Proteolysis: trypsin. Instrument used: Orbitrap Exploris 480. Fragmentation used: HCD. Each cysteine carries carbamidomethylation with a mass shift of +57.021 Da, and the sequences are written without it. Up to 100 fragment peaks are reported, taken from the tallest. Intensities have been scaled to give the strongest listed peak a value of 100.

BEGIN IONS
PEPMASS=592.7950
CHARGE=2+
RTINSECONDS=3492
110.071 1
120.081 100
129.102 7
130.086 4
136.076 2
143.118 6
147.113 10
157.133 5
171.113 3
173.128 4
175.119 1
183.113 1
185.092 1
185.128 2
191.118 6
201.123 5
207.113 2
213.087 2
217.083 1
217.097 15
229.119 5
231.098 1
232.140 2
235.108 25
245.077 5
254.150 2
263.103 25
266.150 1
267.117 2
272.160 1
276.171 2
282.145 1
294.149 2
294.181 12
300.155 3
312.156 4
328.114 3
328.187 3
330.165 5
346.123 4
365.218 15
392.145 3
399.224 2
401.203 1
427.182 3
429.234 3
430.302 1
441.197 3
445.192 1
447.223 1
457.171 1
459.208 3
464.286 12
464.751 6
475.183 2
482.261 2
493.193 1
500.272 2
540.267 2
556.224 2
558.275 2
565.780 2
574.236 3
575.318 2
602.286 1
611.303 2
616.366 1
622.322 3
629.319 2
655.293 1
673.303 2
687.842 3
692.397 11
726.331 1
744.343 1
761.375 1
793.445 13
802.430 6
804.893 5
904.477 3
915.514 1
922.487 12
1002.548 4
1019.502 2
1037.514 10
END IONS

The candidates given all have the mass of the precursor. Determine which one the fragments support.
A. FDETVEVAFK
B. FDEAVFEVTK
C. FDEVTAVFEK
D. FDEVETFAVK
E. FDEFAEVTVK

A
b and y ion matches: 11 for A, 6 for B, 6 for C, 7 for D and 6 for E.

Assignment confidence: 0.99
Peak identities: 120.081 immonium F; 263.103 b2; 235.108 a2; 365.218 y3; 793.445 y7; 922.487 y8; 464.286 y4; 294.181 y2; 692.397 y6; 1037.514 y9; 147.113 y1; 129.102 y1-H2O; 143.118 internal VA-CO; 229.119 internal VE; 245.077 internal DE; 330.165 internal ETV; 201.123 internal TV; 130.086 y1-NH3; 346.123 internal DET; 173.128 internal TV-CO; 312.156 internal ETV-H2O; 459.208 internal ETVE; 300.155 internal EVA; 328.114 internal DET-H2O; 392.145 b3; 904.477 y8-H2O; 328.187 internal VEV; 171.113 internal VA; 429.234 internal TVEV; 575.318 y5-H2O; 475.183 b4-H2O; 213.087 internal ET-H2O; 1019.502 y9-H2O; 399.224 internal VEVA; 276.171 y2-H2O; 447.223 internal EVAF; 282.145 internal EVA-H2O; 217.083 internal DE-CO; 231.098 internal ET; 445.192 internal DETV; 493.193 b4; 183.113 internal TV-H2O